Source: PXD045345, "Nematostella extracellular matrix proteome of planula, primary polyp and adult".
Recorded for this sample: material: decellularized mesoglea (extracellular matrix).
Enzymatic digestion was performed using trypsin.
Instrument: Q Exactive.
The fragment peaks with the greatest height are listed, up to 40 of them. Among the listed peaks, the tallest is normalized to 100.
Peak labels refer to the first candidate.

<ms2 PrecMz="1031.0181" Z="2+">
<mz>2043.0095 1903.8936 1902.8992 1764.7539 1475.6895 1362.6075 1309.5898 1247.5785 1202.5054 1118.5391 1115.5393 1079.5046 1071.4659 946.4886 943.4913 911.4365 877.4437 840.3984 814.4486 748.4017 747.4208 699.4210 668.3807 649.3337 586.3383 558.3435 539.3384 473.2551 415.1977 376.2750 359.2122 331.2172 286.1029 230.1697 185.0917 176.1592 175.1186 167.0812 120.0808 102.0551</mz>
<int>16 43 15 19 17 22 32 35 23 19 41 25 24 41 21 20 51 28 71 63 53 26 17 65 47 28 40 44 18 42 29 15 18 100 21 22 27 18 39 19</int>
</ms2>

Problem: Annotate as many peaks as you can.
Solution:
immonium E: 102.0551
immonium F: 120.0808
whole tag: 230.1697
a1: 331.2172
b1: 359.2122
y1: 376.2750
b2: 473.2551
y2: 539.3384
a3: 558.3435
b3: 586.3383
y3: 668.3807
b4: 699.4210
b5: 814.4486
b6: 943.4913
y5: 946.4886
b8: 1115.5393
y7: 1118.5391
y8: 1247.5785
y9: 1362.6075
y10: 1475.6895

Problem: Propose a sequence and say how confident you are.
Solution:
* (+229.16)-ENLLDEGDFMEYK(+229.16): secure, 99%